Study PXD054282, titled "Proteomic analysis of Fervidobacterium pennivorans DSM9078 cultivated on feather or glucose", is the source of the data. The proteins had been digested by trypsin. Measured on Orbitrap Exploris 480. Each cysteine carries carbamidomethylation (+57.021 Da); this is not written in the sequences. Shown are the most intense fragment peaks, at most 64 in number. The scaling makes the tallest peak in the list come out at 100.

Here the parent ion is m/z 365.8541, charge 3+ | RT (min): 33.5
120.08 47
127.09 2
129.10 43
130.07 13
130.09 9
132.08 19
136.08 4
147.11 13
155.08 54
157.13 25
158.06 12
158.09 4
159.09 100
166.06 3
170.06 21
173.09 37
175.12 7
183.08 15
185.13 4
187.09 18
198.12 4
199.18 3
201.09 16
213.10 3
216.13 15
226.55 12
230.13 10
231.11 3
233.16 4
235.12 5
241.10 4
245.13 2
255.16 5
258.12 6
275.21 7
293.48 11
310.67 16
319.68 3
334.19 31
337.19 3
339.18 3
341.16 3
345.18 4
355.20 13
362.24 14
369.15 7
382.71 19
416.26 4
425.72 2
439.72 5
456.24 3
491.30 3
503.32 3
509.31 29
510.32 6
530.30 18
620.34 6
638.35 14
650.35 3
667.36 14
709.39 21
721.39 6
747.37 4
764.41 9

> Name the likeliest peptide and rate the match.
EAWAEFSKK (secure, 99%)

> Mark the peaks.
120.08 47 imm F
127.09 2 n/a
129.10 43 y1-H2O
130.07 13 n/a
130.09 9 y1-NH3
132.08 19 n/a
136.08 4 n/a
147.11 13 y1
155.08 54 n/a
157.13 25 n/a
158.06 12 n/a
158.09 4 n/a
159.09 100 imm W
166.06 3 n/a
170.06 21 n/a
173.09 37 a2
175.12 7 n/a
183.08 15 b2-H2O
185.13 4 n/a
187.09 18 n/a
198.12 4 internal SK-H2O
199.18 3 n/a
201.09 16 b2
213.10 3 n/a
216.13 15 internal SK
226.55 12 n/a
230.13 10 internal AW-CO
231.11 3 n/a
233.16 4 n/a
235.12 5 n/a
241.10 4 n/a
245.13 2 n/a
255.16 5 y4^2
258.12 6 internal AW
275.21 7 y2
293.48 11 n/a
310.67 16 y5-H2O^2
319.68 3 y5^2
334.19 31 n/a
337.19 3 n/a
339.18 3 n/a
341.16 3 n/a
345.18 4 n/a
355.20 13 y6^2
362.24 14 y3
369.15 7 b3-H2O
382.71 19 n/a
416.26 4 n/a
425.72 2 n/a
439.72 5 y7-NH3^2
456.24 3 n/a
491.30 3 y4-H2O
503.32 3 n/a
509.31 29 y4
510.32 6 n/a
530.30 18 n/a
620.34 6 y5-H2O
638.35 14 y5
650.35 3 n/a
667.36 14 n/a
709.39 21 y6
721.39 6 n/a
747.37 4 n/a
764.41 9 n/a